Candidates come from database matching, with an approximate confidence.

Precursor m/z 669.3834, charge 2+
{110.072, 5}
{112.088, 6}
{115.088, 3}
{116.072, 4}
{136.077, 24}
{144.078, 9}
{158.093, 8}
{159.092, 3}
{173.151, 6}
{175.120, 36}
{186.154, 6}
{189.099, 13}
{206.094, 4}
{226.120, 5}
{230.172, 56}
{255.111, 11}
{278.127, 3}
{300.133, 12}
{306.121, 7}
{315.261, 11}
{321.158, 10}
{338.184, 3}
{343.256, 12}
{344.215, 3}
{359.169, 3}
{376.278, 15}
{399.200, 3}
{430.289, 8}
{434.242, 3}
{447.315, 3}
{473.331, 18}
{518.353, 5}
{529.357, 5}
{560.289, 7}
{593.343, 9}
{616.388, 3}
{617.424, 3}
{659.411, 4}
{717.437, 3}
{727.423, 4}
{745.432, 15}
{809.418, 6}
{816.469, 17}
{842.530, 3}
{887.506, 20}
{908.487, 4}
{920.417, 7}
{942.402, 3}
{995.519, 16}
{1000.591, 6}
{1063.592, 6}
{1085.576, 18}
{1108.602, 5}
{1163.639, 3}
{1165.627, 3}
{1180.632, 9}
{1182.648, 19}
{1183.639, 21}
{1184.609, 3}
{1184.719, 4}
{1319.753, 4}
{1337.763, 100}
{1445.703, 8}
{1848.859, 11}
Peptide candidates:
* [+229.1629]-LSVSEAALYR	very strong
Mods: a TMT 6/10/11-plex tag on the N-terminus
Calculated monoisotopic mass: 1336.7554 Da
Precursor mass error: -2.3 ppm
Matched intensity: 58%
Cleavages seen: 9 of 9
From protein: Nucleoid occlusion factor SlmA (slmA, Q0KF59)
Organism: Cupriavidus necator
Measured neutral mass: 1336.752 Da
Fragment assignments: 175.12 y(1) +R | 338.18 y(2) +Y | 593.34 y(5) +AAL | 809.42 y(7) +SE | 908.49 y(8) +V | 995.52 y(9) +S | 343.26 b(1) +[+229.1629]-L | 430.29 b(2) +S | 529.36 b(3) +V | 616.39 b(4) +S | 745.43 b(5) +E | 816.47 b(6) +A | 887.51 b(7) +A | 1000.59 b(8) +L | 158.09 y(1)-NH3 | 321.16 y(2)-NH3 | 434.24 y(3)-NH3 | 727.42 b(5)-H2O | 315.26 a(1) | 717.44 a(5) | 1337.76 precursor | 112.09 imm R-NH3 | 136.08 imm Y | 230.17 intact tag

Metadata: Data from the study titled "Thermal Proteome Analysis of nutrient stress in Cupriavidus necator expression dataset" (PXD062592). Species sampled: Cupriavidus necator H16. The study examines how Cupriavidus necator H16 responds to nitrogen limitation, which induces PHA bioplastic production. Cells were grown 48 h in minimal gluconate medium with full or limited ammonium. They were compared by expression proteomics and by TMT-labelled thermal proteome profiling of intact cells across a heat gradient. Recorded for this sample: strain: H16; material: cells. The proteins underwent trypsin digestion. The instrument in this experiment was Q Exactive. The software merged each recognised isotope cluster into one peak at charge 1.